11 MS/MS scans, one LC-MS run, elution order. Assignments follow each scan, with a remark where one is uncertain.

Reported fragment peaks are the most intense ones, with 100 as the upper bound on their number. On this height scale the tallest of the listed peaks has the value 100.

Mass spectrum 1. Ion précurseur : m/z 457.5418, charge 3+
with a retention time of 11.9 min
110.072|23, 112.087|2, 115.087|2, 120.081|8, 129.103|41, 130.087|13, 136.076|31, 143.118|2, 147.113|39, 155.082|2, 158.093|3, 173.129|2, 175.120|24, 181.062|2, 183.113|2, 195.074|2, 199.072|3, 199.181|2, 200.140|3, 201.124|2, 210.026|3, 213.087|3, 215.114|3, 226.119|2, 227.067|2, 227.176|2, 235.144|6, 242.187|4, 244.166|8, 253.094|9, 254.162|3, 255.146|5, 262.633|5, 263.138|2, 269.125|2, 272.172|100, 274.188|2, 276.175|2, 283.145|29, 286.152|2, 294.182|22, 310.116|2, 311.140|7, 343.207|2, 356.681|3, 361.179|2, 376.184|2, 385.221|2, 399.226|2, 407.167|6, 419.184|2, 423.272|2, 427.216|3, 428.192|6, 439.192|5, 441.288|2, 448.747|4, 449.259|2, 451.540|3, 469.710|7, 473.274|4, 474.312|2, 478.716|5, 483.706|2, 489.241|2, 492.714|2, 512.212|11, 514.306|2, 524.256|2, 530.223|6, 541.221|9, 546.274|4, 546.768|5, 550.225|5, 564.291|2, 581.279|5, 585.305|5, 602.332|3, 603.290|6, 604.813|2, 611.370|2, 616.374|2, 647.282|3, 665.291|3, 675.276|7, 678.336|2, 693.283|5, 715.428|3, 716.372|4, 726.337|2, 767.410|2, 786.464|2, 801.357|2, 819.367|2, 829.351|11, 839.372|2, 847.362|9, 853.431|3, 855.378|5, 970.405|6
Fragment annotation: none made
Proposed sequence: unidentified

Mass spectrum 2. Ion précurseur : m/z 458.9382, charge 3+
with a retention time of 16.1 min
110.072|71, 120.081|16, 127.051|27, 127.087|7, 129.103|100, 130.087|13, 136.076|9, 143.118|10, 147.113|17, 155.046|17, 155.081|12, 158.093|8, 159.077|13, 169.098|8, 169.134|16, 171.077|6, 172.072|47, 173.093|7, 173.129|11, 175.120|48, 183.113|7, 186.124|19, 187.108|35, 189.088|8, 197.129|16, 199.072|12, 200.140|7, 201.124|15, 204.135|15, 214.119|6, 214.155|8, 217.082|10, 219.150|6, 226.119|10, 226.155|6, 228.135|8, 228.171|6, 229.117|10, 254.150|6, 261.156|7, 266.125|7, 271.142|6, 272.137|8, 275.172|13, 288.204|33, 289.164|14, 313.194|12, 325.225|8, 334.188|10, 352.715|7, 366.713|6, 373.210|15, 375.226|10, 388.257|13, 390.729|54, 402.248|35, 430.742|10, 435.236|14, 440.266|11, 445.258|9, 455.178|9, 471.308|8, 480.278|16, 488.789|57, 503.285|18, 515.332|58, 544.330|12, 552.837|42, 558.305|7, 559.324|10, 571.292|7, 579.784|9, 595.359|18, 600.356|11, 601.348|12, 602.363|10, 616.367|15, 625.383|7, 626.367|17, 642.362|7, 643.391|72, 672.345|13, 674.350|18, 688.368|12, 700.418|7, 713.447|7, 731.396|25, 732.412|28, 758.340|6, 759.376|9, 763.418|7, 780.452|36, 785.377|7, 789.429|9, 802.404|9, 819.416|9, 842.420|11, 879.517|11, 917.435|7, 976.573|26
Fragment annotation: none made
Proposed sequence: unknown

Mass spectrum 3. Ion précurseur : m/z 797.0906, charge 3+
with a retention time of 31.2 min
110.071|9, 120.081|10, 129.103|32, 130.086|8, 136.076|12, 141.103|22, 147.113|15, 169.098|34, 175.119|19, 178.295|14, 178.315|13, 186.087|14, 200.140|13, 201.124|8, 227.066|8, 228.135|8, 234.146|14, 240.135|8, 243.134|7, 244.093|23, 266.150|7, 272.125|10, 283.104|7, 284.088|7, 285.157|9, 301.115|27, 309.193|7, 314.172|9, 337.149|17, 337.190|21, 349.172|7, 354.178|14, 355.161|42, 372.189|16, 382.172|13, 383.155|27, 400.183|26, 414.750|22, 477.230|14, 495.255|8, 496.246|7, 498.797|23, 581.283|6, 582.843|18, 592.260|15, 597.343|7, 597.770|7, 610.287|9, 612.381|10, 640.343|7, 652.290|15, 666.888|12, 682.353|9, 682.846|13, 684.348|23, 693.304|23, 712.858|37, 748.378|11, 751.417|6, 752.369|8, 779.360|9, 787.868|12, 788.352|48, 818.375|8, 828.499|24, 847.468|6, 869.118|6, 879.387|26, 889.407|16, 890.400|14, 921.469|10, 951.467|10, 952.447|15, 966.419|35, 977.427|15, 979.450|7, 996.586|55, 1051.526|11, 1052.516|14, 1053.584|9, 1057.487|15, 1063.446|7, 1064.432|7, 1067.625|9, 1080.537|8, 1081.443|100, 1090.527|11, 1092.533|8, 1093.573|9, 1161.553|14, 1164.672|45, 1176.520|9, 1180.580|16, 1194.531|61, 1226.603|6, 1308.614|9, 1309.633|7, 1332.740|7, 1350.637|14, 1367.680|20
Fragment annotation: 175.119 y1 +R, 828.499 y7, 414.750 y7^2, 996.586 y9 +PA, 498.797 y9^2, 1067.625 y10 +A, 1164.672 y11 +P, 582.843 y11^2, 666.888 y13^2 +PA, 818.375 b7, 889.407 b8 +A, 1057.487 b10 +PA, 120.081 Imm-F
Proposed sequence: FGQDD[Carbamidomethyl]VVAPAPAPAPAPVVETKR
Posterior probability: 0.15
Other contenders: FGQD[Carbamidomethyl]DVVAPAPAPAPAPVVETKR, 0.15
Localization is not certain.

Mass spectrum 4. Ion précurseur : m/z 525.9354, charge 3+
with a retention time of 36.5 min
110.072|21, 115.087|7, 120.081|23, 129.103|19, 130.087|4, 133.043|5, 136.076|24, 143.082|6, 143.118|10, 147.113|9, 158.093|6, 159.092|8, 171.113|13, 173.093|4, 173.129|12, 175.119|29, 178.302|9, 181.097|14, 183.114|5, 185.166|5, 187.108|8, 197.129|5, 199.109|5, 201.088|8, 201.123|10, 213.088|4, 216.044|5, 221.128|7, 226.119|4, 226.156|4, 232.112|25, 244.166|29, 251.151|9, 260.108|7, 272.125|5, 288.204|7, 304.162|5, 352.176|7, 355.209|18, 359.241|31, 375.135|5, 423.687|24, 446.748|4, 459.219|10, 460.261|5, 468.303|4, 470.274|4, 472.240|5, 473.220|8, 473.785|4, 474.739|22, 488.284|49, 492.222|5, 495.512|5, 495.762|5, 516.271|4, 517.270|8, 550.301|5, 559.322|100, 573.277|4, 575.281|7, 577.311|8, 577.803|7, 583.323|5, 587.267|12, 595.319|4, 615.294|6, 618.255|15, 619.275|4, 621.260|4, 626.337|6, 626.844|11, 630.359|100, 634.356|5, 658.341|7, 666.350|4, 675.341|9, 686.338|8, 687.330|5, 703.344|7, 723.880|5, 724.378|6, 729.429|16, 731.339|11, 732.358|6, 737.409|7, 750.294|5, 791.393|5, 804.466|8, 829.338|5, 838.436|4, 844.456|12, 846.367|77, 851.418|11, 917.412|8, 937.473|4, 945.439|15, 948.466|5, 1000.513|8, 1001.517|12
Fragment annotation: 175.119 y1 +R, 288.204 y2 +L, 359.241 y3 +A, 488.284 y4 +E, 559.322 y5 +A, 630.359 y6 +A, 729.429 y7 +V, 844.456 y8 +D, 658.341 y12^2, 260.108 b2 +C[Carbamidomethyl]V, 375.135 b3 +D, 618.255 b5 +KD, 731.339 b6 +I, 846.367 b7 +D, 423.687 b7^2, 945.439 b8 +V, 473.220 b8^2, 158.093 y1-NH3, 470.274 y4-H2O, 829.338 b7-NH3, 133.043 a1, 232.112 a2, 703.344 a6, 115.087 int AA-CO, 143.082 int AA, 143.118 int VA-CO, 171.113 int VA, 173.093 int AE-CO, 201.088 int AE, 272.125 int AAE, 472.240 int DKDI
Proposed sequence: C[Carbamidomethyl]VDKDIDVAAEALR via the M+1 peak
Posterior probability: 0.99

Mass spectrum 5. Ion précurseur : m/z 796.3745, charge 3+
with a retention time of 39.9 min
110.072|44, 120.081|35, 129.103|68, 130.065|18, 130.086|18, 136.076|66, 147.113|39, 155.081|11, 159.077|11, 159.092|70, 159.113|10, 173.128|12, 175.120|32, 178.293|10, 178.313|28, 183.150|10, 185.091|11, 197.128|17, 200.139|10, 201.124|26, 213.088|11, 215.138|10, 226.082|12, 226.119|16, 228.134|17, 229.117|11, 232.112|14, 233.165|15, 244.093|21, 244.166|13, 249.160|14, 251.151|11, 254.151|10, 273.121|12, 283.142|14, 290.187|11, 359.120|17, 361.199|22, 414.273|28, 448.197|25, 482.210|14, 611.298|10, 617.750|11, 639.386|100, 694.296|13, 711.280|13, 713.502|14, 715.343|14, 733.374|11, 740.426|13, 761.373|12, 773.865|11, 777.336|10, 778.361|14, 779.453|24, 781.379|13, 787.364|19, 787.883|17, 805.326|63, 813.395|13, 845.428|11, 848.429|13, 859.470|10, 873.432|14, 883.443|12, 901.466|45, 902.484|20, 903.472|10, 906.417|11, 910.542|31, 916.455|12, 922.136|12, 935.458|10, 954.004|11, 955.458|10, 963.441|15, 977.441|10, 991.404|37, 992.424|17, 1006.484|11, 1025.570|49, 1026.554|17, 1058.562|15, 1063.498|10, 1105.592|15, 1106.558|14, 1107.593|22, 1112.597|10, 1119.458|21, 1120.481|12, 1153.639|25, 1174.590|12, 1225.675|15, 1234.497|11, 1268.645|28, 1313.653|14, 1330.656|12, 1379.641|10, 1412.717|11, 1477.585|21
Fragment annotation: 147.113 y1 +K, 414.273 y4 +GPI, 639.386 y6 +PQ, 740.426 y7 +T, 910.542 y9 +IG, 1025.570 y10 +D, 1153.639 y12 +GA, 1268.645 y13 +D, 448.197 b3 +YFH, 805.326 b7, 991.404 b8 +W, 1119.458 b9 +Q, 1234.497 b10 +D, 617.750 b10^2, 1477.585 b13 +GAD, 129.103 y1-H2O, 130.086 y1-NH3, 779.453 y8-H2O, 283.142 a2, 777.336 a7, 155.081 int GP, 159.077 int GT, 201.124 int DI-CO, 226.119 int PQ, 229.117 int DI, 244.093 int QD, 359.120 int DGAD, 110.072 Imm-H, 120.081 Imm-F, 136.076 Imm-Y, 159.092 Imm-W
Proposed sequence: YFHN[Deamidated]GGQWQDGADIGTPQGPIK
Posterior probability: 0.85
Other contenders: YFHNGGQ[Deamidated]WQDGADIGTPQGPIK, 0.05
Localization is not certain.

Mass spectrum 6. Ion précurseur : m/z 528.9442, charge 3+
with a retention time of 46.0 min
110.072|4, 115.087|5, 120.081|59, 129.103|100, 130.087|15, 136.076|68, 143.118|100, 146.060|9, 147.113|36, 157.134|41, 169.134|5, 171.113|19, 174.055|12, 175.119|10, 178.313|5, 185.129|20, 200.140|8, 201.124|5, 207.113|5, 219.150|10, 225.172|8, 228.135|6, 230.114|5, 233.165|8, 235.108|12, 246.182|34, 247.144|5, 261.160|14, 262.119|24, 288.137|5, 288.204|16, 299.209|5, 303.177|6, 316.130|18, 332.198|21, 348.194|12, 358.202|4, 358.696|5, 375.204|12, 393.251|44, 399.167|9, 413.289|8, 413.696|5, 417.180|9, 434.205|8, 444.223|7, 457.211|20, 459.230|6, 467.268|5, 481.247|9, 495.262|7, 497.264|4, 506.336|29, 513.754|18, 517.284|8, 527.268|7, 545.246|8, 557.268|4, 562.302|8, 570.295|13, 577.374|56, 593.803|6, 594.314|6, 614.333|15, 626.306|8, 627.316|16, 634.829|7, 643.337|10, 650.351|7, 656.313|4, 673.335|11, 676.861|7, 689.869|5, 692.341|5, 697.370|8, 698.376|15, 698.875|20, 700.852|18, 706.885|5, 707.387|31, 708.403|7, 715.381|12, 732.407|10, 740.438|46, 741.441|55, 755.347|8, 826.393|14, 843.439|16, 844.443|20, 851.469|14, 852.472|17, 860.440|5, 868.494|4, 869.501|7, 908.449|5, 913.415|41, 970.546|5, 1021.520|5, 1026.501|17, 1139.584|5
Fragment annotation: 175.119 y1 +R, 303.177 y2 +Q, 497.264 y3 +H[Carbamidomethyl], 626.306 y4 +E, 755.347 y5 +E, 413.696 y6^2 +A, 913.415 y7 +S, 457.211 y7^2, 1026.501 y8 +L, 513.754 y8^2, 1139.584 y9 +L, 570.295 y9^2, 627.316 y10^2 +N, 700.852 y11^2 +F, 185.129 b2 +AL, 332.198 b3 +F, 692.341 y11-NH3^2, 157.134 a2, 375.204 int LFN, 110.072 Imm-H, 120.081 Imm-F
Proposed sequence: ALFNLLSAEEH[Carbamidomethyl]QR
Posterior probability: 0.70
Other contenders: ALFNLLSAEE[Carbamidomethyl]HQR, 0.05
Localization is not certain.

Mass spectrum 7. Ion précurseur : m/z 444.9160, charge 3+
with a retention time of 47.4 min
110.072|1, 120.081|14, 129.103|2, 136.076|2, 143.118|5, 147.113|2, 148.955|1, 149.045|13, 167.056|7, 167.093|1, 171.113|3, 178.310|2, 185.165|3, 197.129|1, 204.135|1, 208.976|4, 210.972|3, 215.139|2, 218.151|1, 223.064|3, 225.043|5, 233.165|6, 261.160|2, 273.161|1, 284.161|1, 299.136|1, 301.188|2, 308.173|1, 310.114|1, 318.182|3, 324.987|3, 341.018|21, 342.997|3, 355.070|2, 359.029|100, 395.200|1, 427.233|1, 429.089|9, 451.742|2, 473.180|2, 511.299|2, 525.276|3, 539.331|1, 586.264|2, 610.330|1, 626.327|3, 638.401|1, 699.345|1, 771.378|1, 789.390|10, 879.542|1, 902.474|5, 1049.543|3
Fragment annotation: 147.113 y1 +K, 204.135 y2 +G, 511.299 y4 +H[Carbamidomethyl]L, 626.327 y5 +D, 789.390 y6 +Y, 395.200 y6^2, 902.474 y7 +L, 451.742 y7^2, 1049.543 y8 +F, 525.276 y8^2, 610.330 y10^2 +GL, 171.113 b2 +IG, 129.103 y1-H2O, 771.378 y6-H2O, 143.118 a2, 318.182 int GLF, 473.180 int YDH[Carbamidomethyl], 586.264 int LYDH[Carbamidomethyl], 110.072 Imm-H, 120.081 Imm-F, 136.076 Imm-Y
Proposed sequence: IGLFLYDH[Carbamidomethyl]LGK
Posterior probability: 0.70

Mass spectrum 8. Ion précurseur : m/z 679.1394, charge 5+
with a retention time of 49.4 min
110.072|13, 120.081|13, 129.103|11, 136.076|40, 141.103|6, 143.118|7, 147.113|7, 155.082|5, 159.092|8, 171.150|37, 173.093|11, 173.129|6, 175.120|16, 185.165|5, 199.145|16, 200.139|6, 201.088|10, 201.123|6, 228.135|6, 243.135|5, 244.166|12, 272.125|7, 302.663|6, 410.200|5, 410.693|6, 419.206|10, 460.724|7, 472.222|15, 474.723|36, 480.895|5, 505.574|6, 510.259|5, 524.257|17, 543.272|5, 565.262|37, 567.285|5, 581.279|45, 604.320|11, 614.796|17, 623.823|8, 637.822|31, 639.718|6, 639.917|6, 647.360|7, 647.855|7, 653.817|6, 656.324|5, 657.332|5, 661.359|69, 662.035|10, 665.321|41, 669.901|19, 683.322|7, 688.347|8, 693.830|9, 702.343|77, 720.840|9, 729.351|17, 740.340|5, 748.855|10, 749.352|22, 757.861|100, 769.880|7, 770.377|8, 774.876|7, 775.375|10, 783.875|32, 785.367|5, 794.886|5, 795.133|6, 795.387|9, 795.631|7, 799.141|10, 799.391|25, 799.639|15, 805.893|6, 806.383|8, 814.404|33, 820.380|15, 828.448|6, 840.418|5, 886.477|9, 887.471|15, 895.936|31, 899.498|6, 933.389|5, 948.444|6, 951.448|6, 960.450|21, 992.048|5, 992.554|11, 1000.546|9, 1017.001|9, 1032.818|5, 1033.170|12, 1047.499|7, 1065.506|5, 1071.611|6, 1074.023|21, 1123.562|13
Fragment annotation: none made
Proposed sequence: unidentified

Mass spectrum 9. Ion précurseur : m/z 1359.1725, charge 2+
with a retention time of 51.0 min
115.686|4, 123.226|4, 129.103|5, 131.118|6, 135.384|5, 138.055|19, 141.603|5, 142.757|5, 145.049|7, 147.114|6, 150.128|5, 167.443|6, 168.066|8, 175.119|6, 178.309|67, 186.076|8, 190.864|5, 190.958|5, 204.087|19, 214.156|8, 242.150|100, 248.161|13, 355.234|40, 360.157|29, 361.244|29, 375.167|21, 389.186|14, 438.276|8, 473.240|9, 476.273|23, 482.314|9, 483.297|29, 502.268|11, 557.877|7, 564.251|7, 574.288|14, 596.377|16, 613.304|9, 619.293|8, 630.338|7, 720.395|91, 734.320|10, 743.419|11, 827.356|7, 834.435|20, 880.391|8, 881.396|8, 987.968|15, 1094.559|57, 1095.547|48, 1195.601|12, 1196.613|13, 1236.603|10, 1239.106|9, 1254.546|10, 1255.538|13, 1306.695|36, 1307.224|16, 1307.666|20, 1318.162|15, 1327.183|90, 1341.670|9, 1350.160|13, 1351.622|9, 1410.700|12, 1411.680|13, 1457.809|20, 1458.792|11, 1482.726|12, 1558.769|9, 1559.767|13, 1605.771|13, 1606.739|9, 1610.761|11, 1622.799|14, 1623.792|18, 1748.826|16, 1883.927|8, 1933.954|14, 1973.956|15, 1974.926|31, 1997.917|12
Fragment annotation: 147.114 y1 +K, 248.161 y2 +T, 361.244 y3 +L, 476.273 y4 +D, 720.395 y6 +PF, 834.435 y7 +N, 1094.559 y9 +PY, 1195.601 y10 +T, 1411.680 y12 +SQ[Deamidated], 1482.726 y13 +A, 1748.826 y15 +HE, 1974.926 y17 +PE, 987.968 y17^2, 242.150 b2 +LQ, 355.234 b3 +I, 483.297 b4 +Q, 596.377 b5 +I, 743.419 b6 +M[Oxidation], 1623.792 b14, 1997.917 b17 +PYN, 129.103 y1-H2O, 1559.767 b14-CH4SO, 1605.771 b14-H2O, 1606.739 b14-NH3, 214.156 a2, 1350.160 precursor-H2O^2, 360.157 int PFD, 375.167 int PYN, 389.186 int QIM[Oxidation], 473.240 int PFDL, 502.268 int IQIM[Oxidation], 574.288 int PFDLT, 619.293 int PYNPF, 734.320 int PYNPFD, 1196.613 y10 13C
Proposed sequence: LQIQIM[Oxidation]PEHEASQ[Deamidated]TPYNPFDLTK
Posterior probability: 0.90

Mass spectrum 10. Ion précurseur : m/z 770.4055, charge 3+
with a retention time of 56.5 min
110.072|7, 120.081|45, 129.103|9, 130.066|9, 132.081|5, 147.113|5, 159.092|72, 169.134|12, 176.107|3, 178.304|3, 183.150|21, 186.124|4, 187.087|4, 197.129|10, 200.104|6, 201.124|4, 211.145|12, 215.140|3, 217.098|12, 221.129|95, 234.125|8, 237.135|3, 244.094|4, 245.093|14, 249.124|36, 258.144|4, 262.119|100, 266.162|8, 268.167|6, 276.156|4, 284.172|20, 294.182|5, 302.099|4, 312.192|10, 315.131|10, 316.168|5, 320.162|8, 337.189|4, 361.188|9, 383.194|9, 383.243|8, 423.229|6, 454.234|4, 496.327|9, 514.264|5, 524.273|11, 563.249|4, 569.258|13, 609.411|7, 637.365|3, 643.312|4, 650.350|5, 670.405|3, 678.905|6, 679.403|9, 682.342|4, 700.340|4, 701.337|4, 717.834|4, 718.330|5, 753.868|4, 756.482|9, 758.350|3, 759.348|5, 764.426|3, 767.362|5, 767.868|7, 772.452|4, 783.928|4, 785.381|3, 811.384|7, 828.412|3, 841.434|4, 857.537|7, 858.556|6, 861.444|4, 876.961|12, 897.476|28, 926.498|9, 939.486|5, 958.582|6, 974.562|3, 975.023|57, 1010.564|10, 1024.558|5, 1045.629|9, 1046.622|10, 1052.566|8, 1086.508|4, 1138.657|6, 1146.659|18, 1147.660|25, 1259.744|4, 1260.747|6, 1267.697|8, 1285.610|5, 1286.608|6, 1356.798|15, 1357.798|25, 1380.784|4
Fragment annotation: none made
Proposed sequence: unassigned

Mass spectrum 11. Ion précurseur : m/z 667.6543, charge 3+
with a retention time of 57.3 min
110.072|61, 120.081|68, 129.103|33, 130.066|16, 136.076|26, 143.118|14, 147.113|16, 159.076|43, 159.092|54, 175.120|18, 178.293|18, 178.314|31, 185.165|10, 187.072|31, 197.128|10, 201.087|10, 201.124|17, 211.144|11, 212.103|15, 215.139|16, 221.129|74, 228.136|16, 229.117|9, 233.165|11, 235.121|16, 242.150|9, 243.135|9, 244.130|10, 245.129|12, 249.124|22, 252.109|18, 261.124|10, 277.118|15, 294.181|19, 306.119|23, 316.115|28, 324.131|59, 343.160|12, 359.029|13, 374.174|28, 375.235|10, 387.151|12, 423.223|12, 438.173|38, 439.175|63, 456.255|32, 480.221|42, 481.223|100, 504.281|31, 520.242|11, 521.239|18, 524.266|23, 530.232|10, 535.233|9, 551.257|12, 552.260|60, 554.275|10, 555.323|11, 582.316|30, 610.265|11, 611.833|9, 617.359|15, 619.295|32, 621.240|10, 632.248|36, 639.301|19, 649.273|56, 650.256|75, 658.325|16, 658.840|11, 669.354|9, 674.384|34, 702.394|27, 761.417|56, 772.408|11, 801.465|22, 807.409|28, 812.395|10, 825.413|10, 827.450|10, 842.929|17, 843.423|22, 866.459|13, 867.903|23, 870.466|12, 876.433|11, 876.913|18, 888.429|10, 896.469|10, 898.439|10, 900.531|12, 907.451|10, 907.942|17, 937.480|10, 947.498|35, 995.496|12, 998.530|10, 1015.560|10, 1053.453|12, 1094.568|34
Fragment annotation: 175.120 y1 +R, 375.235 y3 +LS, 504.281 y4 +E, 617.359 y5 +I, 674.384 y6 +G, 761.417 y7 +S, 947.498 y8 +W, 1094.568 y9 +F, 611.833 y10^2 +K, 669.354 y11^2 +D, 807.409 y13^2 +FE, 842.929 y14^2 +A, 907.451 y15^2 +E, 187.072 b2 +DA, 316.115 b3 +E, 387.151 b4 +A, 1053.453 b9, 245.129 y2-NH3, 244.130 y4-NH3^2, 898.439 y15-H2O^2, 159.076 a2, 520.242 int FEDK, 120.081 Imm-F, 159.092 Imm-W
Proposed sequence: DAEAFEDKFWSGIELSR via the M+1 peak
Posterior probability: 0.99

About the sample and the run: Digestion: trypsin. The mass spectrometer used was Orbitrap Fusion Lumos, with HCD as the fragmentation method.